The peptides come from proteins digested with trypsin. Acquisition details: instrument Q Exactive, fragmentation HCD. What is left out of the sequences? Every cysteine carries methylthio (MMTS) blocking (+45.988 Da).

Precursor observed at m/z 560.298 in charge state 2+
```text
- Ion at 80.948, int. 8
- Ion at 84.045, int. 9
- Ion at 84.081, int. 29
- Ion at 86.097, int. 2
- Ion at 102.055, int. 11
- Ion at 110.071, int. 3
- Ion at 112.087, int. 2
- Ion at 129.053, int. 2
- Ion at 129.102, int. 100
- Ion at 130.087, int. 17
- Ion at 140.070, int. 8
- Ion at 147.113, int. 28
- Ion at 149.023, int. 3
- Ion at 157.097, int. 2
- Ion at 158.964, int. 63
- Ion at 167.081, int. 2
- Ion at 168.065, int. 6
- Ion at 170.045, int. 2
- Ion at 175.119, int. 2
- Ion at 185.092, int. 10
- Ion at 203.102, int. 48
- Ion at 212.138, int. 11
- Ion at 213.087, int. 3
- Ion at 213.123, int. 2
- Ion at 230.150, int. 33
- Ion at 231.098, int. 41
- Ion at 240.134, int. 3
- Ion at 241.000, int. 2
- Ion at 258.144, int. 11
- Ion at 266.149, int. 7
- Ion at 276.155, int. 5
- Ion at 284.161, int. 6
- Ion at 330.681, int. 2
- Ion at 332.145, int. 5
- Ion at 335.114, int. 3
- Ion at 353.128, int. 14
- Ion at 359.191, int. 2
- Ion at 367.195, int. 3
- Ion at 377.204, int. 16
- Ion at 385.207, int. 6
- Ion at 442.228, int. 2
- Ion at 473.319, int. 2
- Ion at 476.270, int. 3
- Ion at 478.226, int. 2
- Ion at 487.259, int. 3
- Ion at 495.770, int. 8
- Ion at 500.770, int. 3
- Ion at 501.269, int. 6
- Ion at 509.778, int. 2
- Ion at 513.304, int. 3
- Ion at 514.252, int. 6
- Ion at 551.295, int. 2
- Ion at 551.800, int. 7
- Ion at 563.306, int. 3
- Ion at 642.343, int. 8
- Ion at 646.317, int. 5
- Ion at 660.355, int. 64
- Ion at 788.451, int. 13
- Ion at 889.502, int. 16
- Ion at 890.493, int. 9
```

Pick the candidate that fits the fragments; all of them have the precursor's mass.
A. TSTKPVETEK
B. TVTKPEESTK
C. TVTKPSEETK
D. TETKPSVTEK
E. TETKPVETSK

D = TETKPSVTEK. Counting the matched b and y ions gives 5 for A, 2 for B, 3 for C, 12 for D and 9 for E.

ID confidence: very strong, 99%
Peak assignments: imm. E-H2O (84.045) | imm. K-NH3 (84.081) | imm. E (102.055) | y1-H2O (129.102) | y1-NH3 (130.087) | y1 (147.113) | internal PS-CO (157.097) | internal PS-H2O (167.081) | internal PS (185.092) | a2 (203.102) | internal TK-H2O (212.138) | b2-H2O (213.087) | internal TK (230.150) | b2 (231.098) | y2-H2O (258.144) | internal PSV-H2O (266.149) | y2 (276.155) | internal PSV (284.161) | y6++ (330.681) | b3 (332.145) | y3-H2O (359.191) | y3 (377.204) | internal PSVT (385.207) | b4-H2O (442.228) | y4 (476.270) | y9-H2O++ (500.770) | y9++ (509.778) | internal PSVTE (514.252) | precursor-H2O++ (551.295) | y5 (563.306) | y6-H2O (642.343) | y6 (660.355) | y7 (788.451) | y8 (889.502)